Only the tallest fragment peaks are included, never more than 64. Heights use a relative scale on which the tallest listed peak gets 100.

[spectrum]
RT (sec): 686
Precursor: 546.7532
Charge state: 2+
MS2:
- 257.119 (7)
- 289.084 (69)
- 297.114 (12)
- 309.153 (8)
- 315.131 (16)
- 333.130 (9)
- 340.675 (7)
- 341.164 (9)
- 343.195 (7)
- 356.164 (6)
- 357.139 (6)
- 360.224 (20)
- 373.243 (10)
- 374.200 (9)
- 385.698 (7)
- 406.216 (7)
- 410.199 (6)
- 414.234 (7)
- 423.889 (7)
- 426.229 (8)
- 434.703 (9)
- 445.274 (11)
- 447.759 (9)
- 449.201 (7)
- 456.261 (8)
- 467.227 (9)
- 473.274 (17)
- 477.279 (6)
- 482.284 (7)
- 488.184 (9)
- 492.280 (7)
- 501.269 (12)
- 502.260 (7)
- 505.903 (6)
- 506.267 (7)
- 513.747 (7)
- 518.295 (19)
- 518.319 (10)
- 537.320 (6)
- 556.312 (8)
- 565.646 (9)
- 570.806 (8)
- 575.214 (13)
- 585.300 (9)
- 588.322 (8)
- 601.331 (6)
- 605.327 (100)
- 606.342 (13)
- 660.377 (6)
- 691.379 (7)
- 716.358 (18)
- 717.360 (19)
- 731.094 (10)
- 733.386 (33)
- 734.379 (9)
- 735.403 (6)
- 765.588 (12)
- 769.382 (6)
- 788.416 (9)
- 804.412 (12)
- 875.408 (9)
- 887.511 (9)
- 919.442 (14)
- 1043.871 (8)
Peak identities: 360.224: y(3) +KVN, 518.295: y(5) +SA, 605.327: y(6) +S, 733.386: y(7) +Q, 804.412: y(8) +A, 919.442: y(9) +D, 289.084: b(2) +[Acetyl]-MD, 488.184: b(4) +AQ, 575.214: b(5) +S, 343.195: y(3)-17, 414.234: y(4)-17, 501.269: y(5)-17, 716.358: y(7)-17, 315.131: DAQ internal
Sequence: [Acetyl]-MDAQSSAKVN
How sure: very strong
Formula: C43H73N13O18S
Error: +0.1 ppm
Share of listed intensity explained: 45%
Species: Mus musculus

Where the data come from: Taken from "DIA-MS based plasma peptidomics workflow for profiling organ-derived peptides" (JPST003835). Taxonomy: Mus musculus. The sample: material: kidney; extract: endogenous peptide extract. Which protease was used? None; the peptides were measured undigested. The measurements were made on timsTOF HT.